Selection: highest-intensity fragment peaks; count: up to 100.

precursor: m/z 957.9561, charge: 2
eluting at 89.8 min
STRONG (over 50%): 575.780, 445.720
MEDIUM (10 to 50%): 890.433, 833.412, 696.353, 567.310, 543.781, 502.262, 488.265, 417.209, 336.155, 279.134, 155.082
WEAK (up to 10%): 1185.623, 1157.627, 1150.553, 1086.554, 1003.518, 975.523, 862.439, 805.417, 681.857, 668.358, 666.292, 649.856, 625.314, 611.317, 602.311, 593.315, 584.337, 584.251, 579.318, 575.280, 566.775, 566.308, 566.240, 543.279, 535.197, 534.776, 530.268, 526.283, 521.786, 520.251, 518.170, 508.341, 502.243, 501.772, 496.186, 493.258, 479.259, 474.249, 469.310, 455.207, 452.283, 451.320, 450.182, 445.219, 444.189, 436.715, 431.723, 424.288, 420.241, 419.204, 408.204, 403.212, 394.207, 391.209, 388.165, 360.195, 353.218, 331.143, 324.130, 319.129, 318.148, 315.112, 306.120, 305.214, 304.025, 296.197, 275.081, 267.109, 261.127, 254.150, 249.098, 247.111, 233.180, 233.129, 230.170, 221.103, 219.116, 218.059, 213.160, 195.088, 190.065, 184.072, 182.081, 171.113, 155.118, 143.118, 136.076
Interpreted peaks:
b(7) 2+	575.78
y(2)	279.13
b(2)	567.31
b(3)	696.35
y(3)	336.16
b(5)	890.43
b(4)	833.41
b(6)	1003.52
a(4)	805.42
a(6)	975.52
b(7)-CH4SO	1086.55
b(8) 2+	625.31
b(1)	452.28
int(GIM(ox))	318.15
a(3)	668.36
b(7)-H2O 2+	566.78
tag ion	305.21
int(C(cam)GP)	315.11
int(EHG)	324.13
a(1)	424.29
int(IM(ox)V)	360.20
b(7)	1150.55
y(4)	496.19
immonium Y	136.08
y(1)	182.08
int(LGC(cam))	331.14
int(HGIM(ox))	455.21
b(8)-CH4SO	1185.62
int(GC(cam)G)	275.08
b(9) 2+	681.86
int(EHG-H2O)	306.12
a(5)	862.44
int(LGC(cam)G)	388.17
y(6)	666.29
Peptide call: (tmtpro)-FDEHGIM(ox)VLGC(cam)GPY
Est. probability: 99%
Mods: a TMTpro tag on the N-terminus, oxidation on M7 and carbamidomethylation on C11 | Calculated mass: 1913.8976 Da | Explained intensity: 46% | Backbone bonds with an ion: 13 of 13 | Source protein: Carbamoyl-phosphate synthase [ammonia], mitochondrial (Cps1, P07756) | Protein's organism: Rattus norvegicus | Order not fixed by the main ion series: none

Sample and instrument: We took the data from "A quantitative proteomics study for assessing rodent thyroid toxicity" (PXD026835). The specimen is from Rattus norvegicus. Tissue lysed in RIPA buffer with inhibitors; SP3 digestion with trypsin; TMTpro 16-plex labelling; two fractions; nano-LC (UltiMate 3000, NanoMate ESI) on Q Exactive HF, top-15 data-dependent acquisition. Experimental condition: strain: Wistar (RjHan:WI), male; material: liver; fraction: 1. The proteins underwent trypsin digestion. Instrument: Q Exactive HF; fragmentation: HCD.